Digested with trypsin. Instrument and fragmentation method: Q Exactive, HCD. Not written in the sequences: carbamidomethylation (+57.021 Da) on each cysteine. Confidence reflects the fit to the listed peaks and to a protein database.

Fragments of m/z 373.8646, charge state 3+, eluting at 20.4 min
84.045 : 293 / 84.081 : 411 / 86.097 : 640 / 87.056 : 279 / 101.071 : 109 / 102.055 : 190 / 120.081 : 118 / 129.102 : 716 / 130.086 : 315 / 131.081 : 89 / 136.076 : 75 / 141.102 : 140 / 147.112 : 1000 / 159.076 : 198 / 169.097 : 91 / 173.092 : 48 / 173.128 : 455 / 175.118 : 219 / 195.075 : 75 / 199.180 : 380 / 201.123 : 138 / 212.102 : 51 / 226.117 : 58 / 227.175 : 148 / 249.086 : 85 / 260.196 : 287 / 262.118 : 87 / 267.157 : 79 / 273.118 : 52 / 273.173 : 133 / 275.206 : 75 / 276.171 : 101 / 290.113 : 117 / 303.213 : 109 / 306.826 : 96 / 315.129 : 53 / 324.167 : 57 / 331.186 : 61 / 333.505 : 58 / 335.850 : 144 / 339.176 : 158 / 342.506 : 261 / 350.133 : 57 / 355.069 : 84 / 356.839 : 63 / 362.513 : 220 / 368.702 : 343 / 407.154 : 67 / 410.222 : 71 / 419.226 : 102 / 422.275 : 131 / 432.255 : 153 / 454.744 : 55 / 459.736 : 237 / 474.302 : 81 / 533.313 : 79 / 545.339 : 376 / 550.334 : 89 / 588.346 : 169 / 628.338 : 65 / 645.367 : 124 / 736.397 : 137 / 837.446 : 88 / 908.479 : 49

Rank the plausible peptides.
NPATGEQFKK [0.99]

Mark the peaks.
147.112: y1 +K; 275.206: y2 +K; 422.275: y3 +F; 550.334: y4 +Q; 736.397: y6 +GE; 368.702: y6(2+); 837.446: y7 +T; 419.226: y7(2+); 908.479: y8 +A; 454.744: y8(2+); 335.850: y9(3+) +P; 212.102: b2 +NP; 129.102: y1-18; 130.086: y1-17; 267.157: y4-17(2+); 331.186: y5-18(2+); 410.222: y7-18(2+); 195.075: b2-17; 87.056: a1; 315.129: int GEQ; 84.045: imm. E-18; 84.081: imm. K-17; 101.071: imm. Q; 102.055: imm. E; 120.081: imm. F